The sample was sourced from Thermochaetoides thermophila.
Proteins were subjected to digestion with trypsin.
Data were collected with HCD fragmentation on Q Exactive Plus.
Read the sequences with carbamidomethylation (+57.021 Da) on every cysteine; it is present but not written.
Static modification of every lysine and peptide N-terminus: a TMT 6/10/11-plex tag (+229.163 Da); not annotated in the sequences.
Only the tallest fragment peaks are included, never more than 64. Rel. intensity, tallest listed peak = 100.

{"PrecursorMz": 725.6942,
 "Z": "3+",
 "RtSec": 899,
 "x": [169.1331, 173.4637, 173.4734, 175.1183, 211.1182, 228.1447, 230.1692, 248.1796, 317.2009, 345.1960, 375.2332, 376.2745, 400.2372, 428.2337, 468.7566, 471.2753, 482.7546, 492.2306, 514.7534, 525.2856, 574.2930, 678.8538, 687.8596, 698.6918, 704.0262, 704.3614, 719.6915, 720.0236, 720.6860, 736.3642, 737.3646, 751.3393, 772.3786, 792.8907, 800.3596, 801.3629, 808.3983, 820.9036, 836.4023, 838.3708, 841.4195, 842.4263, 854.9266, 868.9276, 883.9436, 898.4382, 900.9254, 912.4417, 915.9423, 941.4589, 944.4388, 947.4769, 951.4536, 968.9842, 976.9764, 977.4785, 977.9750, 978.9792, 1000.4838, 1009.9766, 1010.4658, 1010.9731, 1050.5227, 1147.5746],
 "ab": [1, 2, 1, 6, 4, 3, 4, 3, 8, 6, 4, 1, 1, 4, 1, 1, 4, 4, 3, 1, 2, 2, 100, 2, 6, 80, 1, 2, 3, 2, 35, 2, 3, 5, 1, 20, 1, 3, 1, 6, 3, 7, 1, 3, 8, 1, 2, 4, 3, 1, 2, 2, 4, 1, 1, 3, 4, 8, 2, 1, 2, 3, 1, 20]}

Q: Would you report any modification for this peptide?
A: Yes. Modification(s): oxidation on M2.

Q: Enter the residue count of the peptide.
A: It contains 17 residues.

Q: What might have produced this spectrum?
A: DM(ox)PPDARPVLSSCESIR
How sure: 99%

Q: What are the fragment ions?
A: {"175.1183": "y1", "228.1447": "internal AR", "230.1692": "intact tag", "317.2009": "a1", "345.1960": "b1", "375.2332": "y3", "428.2337": "b2-CH4SO", "492.2306": "b2", "514.7534": "b7²⁺", "525.2856": "b3-CH4SO", "574.2930": "y10²⁺", "678.8538": "y12-H2O²⁺", "687.8596": "y12²⁺", "704.3614": "b11-NH3²⁺", "719.6915": "precursor-H2O³⁺", "720.0236": "precursor-NH3³⁺", "736.3642": "y13-H2O²⁺", "737.3646": "b5-CH4SO", "751.3393": "y6", "801.3629": "b5", "808.3983": "b6-CH4SO", "836.4023": "b13²⁺", "838.3708": "y7", "842.4263": "y15²⁺", "883.9436": "y16-CH4SO²⁺", "900.9254": "b14²⁺", "915.9423": "y16²⁺", "944.4388": "b15²⁺", "951.4536": "y8", "1050.5227": "y9", "1147.5746": "y10"}

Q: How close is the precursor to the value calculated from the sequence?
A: The calculated m/z is 725.6960, so the error is -2.5 ppm.